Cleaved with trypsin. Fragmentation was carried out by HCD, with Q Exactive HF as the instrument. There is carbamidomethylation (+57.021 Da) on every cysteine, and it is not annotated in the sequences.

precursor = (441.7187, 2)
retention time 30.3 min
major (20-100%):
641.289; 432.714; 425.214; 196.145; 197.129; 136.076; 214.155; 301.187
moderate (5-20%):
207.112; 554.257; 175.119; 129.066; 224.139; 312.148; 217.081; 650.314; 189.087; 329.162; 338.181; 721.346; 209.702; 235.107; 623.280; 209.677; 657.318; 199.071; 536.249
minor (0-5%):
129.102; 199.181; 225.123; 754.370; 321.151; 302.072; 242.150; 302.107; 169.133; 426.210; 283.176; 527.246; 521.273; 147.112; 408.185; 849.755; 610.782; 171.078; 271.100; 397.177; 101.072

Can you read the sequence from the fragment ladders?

The neutral mass of the precursor (m/z 441.7187, 2+) is 881.423 Da.

Start at 19.018 (water plus a proton) and follow the y series from the C-terminus:
y1 175.119: +156.101 = R
y2 338.181: +163.062 = Y
y3 425.214: +87.033 = S
y4 554.257: +129.043 = E
y5 641.289: +87.032 = S
y6 754.370: +113.081 = L/I
MH+ minus the last y ion: 128.06 = Q

The match is QISESYR (calculated mass 881.424 Da). Note that the steps do not separate L from I.

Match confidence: 99%
Assignments:
175.119 → y1+
338.181 → y2+
425.214 → y3+
554.257 → y4+
641.289 → y5+
321.151 → y5++
754.370 → y6+
242.150 → b2+
408.185 → y3-NH3+
536.249 → y4-H2O+
623.280 → y5-H2O+
224.139 → b2-H2O+
225.123 → b2-NH3+
527.246 → b5-H2O+
101.072 → a1+
214.155 → a2+
301.187 → a3+
432.714 → parent-H2O++
189.087 → int(SE-CO)
199.071 → int(SE-H2O)
217.081 → int(SE)
136.076 → Imm-Y